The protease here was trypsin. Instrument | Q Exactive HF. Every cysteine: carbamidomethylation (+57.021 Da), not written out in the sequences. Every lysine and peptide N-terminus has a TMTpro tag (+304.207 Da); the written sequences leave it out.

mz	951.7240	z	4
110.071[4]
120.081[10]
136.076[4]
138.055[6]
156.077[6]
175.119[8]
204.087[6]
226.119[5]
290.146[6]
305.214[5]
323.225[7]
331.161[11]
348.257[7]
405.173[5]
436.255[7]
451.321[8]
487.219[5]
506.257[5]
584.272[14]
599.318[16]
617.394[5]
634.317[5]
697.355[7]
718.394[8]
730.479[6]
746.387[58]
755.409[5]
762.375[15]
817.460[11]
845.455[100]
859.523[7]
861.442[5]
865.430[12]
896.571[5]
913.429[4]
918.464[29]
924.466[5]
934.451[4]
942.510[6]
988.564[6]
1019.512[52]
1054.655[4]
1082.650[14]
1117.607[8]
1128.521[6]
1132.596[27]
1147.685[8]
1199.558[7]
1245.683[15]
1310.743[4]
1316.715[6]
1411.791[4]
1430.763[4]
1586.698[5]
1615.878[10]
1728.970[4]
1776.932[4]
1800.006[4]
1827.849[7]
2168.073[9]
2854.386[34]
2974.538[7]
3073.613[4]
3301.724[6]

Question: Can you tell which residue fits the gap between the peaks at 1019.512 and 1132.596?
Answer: The gap comes to 113.084. The residue that fits is leucine or isoleucine (L/I), residue mass 113.084.

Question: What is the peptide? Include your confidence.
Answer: MYFVPPPYELSESQASENGQLITGVQQTTER, firm, 99%

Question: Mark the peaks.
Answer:
y1 175.119
y4 506.257
y5 634.317
y6 762.375
y7 861.442
y8 918.464
y9 1019.512
y10 1132.596
y11 1245.683
y13 1430.763
b1 436.255
b2 599.318
b3 746.387
b4 845.455
b5 942.510
a3 718.394
a4 817.460
int(QTT) 331.161
int(PPYE) 487.219
int(PPPYE) 584.272
int(PPPYEL) 697.355
F immonium 120.081
Y immonium 136.076
whole tag 305.214

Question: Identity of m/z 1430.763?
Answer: Ion: y13. m/z: 1430.763. Corresponds to the last 13 residues (GQLITGVQQTTER), charge 1+.

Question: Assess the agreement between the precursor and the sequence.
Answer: The mass error is -0.4 ppm, as the calculated m/z is 951.7244.